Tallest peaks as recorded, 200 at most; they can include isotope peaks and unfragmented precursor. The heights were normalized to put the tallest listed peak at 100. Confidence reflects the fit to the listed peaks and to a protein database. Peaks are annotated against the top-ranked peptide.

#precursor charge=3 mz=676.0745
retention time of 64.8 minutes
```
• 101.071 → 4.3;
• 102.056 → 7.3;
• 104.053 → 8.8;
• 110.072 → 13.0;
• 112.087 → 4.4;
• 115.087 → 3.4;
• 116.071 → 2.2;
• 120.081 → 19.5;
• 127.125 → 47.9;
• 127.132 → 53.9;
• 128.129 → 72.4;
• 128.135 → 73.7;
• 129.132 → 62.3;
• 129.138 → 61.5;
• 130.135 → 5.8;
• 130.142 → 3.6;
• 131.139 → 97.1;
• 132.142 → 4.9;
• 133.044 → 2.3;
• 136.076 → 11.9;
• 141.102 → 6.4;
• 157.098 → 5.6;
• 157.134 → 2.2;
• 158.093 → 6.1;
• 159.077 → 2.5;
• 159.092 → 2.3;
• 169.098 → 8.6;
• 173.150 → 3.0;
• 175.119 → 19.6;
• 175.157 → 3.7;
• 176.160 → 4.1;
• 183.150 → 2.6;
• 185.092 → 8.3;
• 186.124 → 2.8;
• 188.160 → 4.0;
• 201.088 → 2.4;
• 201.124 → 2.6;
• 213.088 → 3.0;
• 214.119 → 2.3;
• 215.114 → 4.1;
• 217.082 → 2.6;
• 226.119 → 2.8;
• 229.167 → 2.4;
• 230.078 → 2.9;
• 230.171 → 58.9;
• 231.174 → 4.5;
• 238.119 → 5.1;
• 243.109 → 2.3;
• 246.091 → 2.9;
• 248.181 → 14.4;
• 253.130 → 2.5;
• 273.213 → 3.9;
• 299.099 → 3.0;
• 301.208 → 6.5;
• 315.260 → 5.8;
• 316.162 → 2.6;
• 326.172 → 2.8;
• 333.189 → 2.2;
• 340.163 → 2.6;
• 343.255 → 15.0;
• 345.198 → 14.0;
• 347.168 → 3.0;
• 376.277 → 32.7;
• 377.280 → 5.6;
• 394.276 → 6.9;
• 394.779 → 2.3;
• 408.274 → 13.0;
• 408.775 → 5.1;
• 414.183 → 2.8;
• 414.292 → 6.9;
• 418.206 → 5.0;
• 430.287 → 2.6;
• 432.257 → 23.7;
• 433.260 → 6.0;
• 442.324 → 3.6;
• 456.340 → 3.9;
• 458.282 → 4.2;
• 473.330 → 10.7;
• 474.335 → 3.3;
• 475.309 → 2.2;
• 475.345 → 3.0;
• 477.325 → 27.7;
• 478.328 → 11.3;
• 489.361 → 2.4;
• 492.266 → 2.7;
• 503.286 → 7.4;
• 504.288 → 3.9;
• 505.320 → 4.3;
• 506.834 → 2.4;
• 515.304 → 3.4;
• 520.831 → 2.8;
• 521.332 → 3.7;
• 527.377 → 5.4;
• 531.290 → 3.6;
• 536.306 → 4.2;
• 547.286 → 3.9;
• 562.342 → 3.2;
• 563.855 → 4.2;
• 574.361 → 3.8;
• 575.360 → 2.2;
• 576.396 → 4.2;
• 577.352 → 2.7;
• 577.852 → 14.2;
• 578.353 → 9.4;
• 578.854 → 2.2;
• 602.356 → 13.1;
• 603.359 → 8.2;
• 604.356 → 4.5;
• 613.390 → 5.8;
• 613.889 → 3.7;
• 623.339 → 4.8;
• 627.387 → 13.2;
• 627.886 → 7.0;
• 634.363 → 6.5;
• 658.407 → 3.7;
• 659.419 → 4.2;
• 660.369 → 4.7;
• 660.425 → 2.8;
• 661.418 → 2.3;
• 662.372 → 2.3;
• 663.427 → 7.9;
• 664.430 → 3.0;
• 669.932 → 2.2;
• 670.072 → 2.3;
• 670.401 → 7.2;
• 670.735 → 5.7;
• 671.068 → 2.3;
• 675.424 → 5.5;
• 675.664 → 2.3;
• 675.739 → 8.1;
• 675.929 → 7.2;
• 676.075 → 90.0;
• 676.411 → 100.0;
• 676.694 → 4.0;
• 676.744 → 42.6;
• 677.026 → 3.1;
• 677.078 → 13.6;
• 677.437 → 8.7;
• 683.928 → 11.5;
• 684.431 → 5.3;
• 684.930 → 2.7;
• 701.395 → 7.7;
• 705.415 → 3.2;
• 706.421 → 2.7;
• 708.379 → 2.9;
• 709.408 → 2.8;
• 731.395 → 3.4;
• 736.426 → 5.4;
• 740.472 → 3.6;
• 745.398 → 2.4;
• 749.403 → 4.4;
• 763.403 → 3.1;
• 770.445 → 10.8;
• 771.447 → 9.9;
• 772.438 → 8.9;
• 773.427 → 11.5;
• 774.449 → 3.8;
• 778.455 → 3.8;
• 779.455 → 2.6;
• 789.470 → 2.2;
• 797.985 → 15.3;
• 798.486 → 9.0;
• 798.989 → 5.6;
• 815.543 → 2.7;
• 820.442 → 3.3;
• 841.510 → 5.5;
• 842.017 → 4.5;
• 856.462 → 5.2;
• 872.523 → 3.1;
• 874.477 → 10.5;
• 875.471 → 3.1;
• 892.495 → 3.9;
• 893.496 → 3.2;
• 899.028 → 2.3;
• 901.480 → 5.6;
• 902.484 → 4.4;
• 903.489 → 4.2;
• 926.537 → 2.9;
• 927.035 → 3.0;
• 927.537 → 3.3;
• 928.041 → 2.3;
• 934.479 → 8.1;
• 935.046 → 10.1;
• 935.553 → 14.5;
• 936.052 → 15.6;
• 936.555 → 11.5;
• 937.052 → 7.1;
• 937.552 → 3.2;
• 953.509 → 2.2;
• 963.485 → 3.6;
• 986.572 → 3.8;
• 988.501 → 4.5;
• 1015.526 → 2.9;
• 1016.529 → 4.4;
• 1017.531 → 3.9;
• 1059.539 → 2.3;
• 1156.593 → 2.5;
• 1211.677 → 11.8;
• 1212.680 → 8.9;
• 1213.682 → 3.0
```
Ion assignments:
175.12 → y1 +R
333.19 → y3 +TG
432.26 → y4 +V
547.29 → y5 +D
660.37 → y6 +I
872.52 → y8 +VL
986.57 → y9 +N
1211.68 → y11 +PQ
841.51 → y13++ +LK(+229.16)
345.20 → b1 +(+229.16)-D
458.28 → b2 +L
815.54 → b3 +K(+229.16)
408.27 → b3++
520.83 → b5++ +PQ
577.85 → b6++ +N
627.39 → b7++ +V
683.93 → b8++ +L
740.47 → b9++ +I
797.99 → b10++ +D
158.09 → y1-NH3
215.11 → y2-NH3
316.16 → y3-NH3
789.47 → b10-NH3++
430.29 → a2
670.07 → parent-H2O+++
670.40 → parent-NH3+++
676.08 → parent+++
340.16 → int(PQN)
101.07 → immonium Q
112.09 → immonium R-NH3
230.17 → cleaved tag
127.13 → reporter ion
127.13 → reporter ion
128.13 → reporter ion
128.14 → reporter ion
129.13 → reporter ion
129.14 → reporter ion
130.14 → reporter ion
130.14 → reporter ion
131.14 → reporter ion
132.14 → reporter ion 13C
231.17 → cleaved tag 13C
408.78 → b3++ 13C
433.26 → y4 13C
521.33 → b5++ 13C
578.35 → b6++ 13C
578.85 → b6++ 13C2
627.89 → b7++ 13C
670.74 → parent-NH3+++ 13C
671.07 → parent-NH3+++ 13C2
676.41 → parent+++ 13C
676.74 → parent+++ 13C2
677.08 → parent+++ 13C3
684.43 → b8++ 13C
684.93 → b8++ 13C2
798.49 → b10++ 13C
798.99 → b10++ 13C2
842.02 → y13++ 13C
1212.68 → y11 13C
1213.68 → y11 13C2
Proposed peptide: (+229.16)-DLK(+229.16)PQNVLIDVTGR (confident, 99%)
PTMs: a TMT 6/10/11-plex tag on the N-terminus and a TMT 6/10/11-plex tag on K3; Formula: C84[13C]8H158N22[15N]2O26; Theoretical neutral mass: 2025.1988 Da; Backbone bonds with an ion: 11 of 13; Observed mass: 2025.202 Da; Stretches of unproven order: P4-Q5, T12-G13

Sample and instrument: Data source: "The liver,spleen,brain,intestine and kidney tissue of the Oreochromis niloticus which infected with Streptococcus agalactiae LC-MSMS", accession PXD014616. Sample source (organism): Oreochromis niloticus niloticus. The sample: fraction: 5. Proteolysis was carried out with trypsin. Note that the data were acquired on Q Exactive with HCD fragmentation.